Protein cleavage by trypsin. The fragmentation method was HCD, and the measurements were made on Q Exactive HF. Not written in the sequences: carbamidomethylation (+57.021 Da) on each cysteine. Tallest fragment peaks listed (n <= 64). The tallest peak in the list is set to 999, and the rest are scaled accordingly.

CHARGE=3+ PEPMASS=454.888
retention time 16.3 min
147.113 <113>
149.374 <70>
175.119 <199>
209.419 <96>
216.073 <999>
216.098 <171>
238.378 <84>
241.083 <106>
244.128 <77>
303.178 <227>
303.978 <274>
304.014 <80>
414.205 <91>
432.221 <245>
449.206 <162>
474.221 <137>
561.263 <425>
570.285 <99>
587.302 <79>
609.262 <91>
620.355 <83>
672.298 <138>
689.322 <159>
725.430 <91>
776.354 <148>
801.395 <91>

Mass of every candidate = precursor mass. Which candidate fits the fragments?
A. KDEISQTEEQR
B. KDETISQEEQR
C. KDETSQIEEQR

Chosen: B (KDETISQEEQR).

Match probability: 99%
Assigned peaks:
- y1, 175.119
- internal SQ, 216.098
- b2, 244.128
- y2, 303.178
- y3, 432.221
- b4, 474.221
- y4, 561.263
- b5, 587.302
- y10-NH3(2+), 609.262
- y5-NH3, 672.298
- y5, 689.322
- y6, 776.354